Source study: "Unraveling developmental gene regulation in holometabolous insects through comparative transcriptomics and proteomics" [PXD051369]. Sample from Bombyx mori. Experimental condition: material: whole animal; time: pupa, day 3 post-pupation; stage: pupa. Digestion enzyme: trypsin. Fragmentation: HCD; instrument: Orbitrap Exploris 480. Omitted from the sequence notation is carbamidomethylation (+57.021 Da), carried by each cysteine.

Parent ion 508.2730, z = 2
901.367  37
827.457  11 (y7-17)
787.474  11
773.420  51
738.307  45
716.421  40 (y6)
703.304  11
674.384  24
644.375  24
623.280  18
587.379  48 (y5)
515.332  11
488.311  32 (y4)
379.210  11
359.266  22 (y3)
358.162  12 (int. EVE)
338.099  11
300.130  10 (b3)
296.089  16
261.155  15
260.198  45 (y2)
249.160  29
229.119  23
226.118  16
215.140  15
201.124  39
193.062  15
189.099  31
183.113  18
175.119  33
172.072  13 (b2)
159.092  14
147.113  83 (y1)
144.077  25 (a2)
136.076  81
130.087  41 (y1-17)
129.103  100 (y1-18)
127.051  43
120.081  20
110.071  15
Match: GNQEVEVLK
Match confidence: 0.99
Modified residues: none | Molecular formula: C43H74N12O16 | Theoretical neutral mass: 1014.5346 Da | Explained intensity: 42% | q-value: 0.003 | Precursor neutral mass: 1014.531 Da | Peptide ends: one end was not made by the enzyme | Residues the ladder does not order: G1-N2